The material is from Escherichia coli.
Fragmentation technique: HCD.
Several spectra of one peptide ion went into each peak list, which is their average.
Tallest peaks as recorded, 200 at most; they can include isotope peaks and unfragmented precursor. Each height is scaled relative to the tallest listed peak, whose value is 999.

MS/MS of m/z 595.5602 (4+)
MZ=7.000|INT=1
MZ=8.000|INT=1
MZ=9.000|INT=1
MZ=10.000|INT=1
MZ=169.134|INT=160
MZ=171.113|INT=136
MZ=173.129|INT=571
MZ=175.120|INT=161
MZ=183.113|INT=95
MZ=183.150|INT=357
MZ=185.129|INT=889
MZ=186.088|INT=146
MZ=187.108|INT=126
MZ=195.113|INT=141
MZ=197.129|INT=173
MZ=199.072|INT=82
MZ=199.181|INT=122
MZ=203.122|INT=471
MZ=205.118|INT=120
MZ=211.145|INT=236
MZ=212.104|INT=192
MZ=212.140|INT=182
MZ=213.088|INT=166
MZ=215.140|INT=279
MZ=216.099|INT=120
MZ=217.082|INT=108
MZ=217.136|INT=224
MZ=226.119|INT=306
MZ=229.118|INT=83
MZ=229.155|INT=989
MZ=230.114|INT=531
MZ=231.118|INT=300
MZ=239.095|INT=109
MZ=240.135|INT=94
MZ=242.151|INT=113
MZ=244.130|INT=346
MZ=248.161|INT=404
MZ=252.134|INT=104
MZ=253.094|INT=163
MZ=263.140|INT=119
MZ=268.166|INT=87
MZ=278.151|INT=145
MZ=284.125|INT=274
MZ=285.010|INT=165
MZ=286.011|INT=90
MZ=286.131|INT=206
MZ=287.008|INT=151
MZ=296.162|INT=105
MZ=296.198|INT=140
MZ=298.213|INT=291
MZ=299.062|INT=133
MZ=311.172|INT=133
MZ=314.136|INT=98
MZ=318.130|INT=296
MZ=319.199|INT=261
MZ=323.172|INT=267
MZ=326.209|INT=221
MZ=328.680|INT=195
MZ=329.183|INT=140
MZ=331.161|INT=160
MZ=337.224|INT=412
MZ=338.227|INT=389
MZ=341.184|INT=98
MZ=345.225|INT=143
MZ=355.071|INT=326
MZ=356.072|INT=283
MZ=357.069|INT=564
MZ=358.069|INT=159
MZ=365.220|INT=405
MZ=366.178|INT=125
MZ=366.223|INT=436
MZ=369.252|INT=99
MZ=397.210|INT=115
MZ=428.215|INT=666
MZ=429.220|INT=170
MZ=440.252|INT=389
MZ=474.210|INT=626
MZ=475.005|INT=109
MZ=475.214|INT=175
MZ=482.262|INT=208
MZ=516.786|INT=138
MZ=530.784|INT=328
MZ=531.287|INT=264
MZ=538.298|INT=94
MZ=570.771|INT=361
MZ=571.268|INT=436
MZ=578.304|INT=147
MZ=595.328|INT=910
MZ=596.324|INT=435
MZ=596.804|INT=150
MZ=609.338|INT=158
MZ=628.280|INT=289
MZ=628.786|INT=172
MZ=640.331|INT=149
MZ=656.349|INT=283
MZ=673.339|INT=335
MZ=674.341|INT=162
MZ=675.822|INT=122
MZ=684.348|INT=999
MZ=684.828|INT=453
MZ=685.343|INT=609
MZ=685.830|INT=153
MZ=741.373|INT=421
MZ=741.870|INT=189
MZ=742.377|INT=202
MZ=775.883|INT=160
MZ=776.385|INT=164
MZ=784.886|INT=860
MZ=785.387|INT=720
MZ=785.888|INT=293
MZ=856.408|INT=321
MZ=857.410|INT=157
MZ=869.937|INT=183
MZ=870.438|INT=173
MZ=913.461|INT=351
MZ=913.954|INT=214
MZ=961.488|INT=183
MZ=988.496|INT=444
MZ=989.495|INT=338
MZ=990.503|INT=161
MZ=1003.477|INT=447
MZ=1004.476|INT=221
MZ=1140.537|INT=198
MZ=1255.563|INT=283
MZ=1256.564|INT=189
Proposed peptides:
  ALLAGQSGISLIDHFDTSAYATK - 99%
Modified residues: none | Calculated mass: 2378.2118 Da | Explained intensity: 31% | Bonds covered: 16 of 22 | Organism: Escherichia coli | Stretches of unproven order: A1-L2, G5-Q6, G8-I9, S10-L11, S18-A19, T22-K23
Interpreted peaks: {"185.13": "b2", "242.15": "int LAG", "248.16": "y2", "298.21": "b3", "319.20": "y3", "366.18": "int IDH", "369.25": "b4", "482.26": "y4", "570.77": "y10(2+)", "571.27": "y10(2+) 13C", "628.28": "y11(2+)", "628.79": "y11(2+) 13C", "640.33": "y6", "675.82": "y12-18(2+)", "684.83": "y12(2+)", "741.37": "y7", "742.38": "y7 13C", "775.88": "y14-18(2+)", "776.39": "y14-18(2+) 13C", "784.89": "y14(2+)", "785.39": "y14(2+) 13C", "785.89": "y14(2+) 13C2", "856.41": "y8", "857.41": "y8 13C", "869.94": "y16(2+)", "870.44": "y16(2+) 13C", "913.46": "y17(2+)", "913.95": "y17(2+) 13C", "1003.48": "y9", "1004.48": "y9 13C", "1140.54": "y10", "1255.56": "y11", "1256.56": "y11 13C"}